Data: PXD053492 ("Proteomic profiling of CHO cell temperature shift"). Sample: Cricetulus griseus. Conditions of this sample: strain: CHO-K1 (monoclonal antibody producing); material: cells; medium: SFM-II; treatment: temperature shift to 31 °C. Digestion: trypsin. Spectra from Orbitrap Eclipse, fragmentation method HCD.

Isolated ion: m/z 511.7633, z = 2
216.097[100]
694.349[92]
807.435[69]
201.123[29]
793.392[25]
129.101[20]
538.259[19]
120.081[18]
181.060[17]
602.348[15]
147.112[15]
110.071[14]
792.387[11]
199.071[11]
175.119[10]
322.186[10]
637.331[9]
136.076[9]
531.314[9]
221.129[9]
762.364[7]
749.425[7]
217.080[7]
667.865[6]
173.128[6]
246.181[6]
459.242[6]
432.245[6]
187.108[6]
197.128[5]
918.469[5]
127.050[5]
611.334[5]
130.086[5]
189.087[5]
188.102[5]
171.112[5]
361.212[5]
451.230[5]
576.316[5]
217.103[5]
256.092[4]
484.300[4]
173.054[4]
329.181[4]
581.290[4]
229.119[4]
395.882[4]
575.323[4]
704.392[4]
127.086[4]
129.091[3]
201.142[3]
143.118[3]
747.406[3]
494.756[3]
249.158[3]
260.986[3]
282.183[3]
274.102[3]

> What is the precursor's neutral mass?
1021.512 Da, from (m/z − 1.00728) × 2.

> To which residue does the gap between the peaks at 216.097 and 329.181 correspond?
Observed difference: 113.084. Matching residue: leucine or isoleucine (L/I). Residue mass: 113.084.

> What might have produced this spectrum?
SQIGVSEFR, 99%

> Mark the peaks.
175.119: y(1)
322.186: y(2)
451.230: y(3)
538.259: y(4)
637.331: y(5)
694.349: y(6)
807.435: y(7)
216.097: b(2)
329.181: b(3)
918.469: y(8)-17
459.242: y(8)-18^2
199.071: b(2)-17
188.102: a(2)
143.118: internal-IG-28
171.112: internal-IG
187.108: internal-VS
189.087: internal-SE-28
217.080: internal-SE
120.081: F immonium